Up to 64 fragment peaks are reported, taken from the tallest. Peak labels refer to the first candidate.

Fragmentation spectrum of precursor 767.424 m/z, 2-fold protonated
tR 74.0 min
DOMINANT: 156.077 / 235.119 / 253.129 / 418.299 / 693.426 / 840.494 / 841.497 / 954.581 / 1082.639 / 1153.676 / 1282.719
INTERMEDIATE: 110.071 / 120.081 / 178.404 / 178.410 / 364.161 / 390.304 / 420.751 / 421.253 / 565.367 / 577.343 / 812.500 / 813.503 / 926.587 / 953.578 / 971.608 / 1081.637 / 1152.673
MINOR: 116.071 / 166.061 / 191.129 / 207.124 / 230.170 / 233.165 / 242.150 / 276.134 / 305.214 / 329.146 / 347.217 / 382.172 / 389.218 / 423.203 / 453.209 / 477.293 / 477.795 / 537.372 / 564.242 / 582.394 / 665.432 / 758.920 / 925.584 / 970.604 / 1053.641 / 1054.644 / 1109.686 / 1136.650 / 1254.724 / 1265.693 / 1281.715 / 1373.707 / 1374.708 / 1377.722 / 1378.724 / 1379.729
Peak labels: 156.08 y1 | 253.13 y2 | 382.17 y3 | 453.21 y4 | 418.30 b1 | 565.37 b2 | 693.43 b3 | 840.49 b4 | 953.58 b5 | 1081.64 b6 | 1152.67 b7 | 1281.72 b8 | 235.12 y2-H2O | 364.16 y3-H2O | 564.24 y5-NH3 | 390.30 a1 | 537.37 a2 | 665.43 a3 | 812.50 a4 | 925.58 a5 | 1053.64 a6 | 242.15 internal LQ | 276.13 internal FQ | 329.15 internal QAE | 389.22 internal QFL | 423.20 internal FQF | 110.07 imm H | 120.08 imm F | 305.21 whole tag | 813.50 a4 isotope
Top hit: [TMTpro]-LFQFLQAEPH 0.99
Modified residues: a TMTpro tag on the N-terminus | Chemical formula: C67[13C]7H109N15[15N]2O18 | Theoretical neutral mass: 1532.8312 Da | Cleavages seen: 9 of 9 | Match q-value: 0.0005 | Observed mass: 1532.833 Da | Termini: one end was not made by the enzyme | Order taken from the database: none

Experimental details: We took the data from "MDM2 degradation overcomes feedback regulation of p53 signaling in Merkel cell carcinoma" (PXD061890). Derived from Homo sapiens. Proteolysis was carried out with trypsin. Acquired on Orbitrap Fusion Lumos with HCD.